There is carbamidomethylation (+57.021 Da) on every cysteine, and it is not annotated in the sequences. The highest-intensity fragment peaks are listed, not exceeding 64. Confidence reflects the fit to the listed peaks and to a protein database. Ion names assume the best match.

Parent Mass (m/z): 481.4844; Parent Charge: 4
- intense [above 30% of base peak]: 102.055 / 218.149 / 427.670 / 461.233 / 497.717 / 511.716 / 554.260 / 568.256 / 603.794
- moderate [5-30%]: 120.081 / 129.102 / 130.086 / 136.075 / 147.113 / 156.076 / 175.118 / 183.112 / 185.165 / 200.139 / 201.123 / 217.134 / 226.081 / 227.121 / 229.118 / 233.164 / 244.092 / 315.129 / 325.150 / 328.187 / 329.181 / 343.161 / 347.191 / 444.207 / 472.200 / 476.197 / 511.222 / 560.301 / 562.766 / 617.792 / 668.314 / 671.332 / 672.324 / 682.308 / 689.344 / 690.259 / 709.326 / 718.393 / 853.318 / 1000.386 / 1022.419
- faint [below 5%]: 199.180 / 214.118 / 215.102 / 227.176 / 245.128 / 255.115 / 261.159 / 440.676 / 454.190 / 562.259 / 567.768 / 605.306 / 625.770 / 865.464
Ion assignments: y1 (147.113); y2 (218.149); y3 (347.191); y4 (461.233); y5 (560.301); y6 (689.344); b2 (261.159); b10 (1022.419); y1-18 (129.102); y1-17 (130.086); y2-18 (200.139); y2-17 (201.123); y3-18 (329.181); y4-17 (444.207); y6-18 (671.332); y6-17 (672.324); a2 (233.164); NEA internal (315.129); EVN-18 internal (325.150); VEV internal (328.187); EVN internal (343.161); EVNE internal (472.200); imm(E) (102.055); imm(F) (120.081)
Ranked matches:
* IFTGQGPDPAIVEVNEAK plus a calcium ion in place of two protons (+37.947 Da), site not determined: 0.40

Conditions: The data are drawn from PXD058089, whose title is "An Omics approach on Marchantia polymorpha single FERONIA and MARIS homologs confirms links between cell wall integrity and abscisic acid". Species sampled: Marchantia polymorpha. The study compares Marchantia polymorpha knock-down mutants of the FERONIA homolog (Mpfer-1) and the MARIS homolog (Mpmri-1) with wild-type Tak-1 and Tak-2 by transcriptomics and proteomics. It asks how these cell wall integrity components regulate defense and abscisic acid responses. The sample: run type: fraction series; material: thallus with rhizoids; pooled conditions: Tak-1, Tak-2, Mpfer-1, Mpmri-1; extract: strong cation exchange fractionation; fraction: SCX fraction 5. Proteolysis: trypsin. Spectra from Q Exactive Plus, fragmentation method HCD.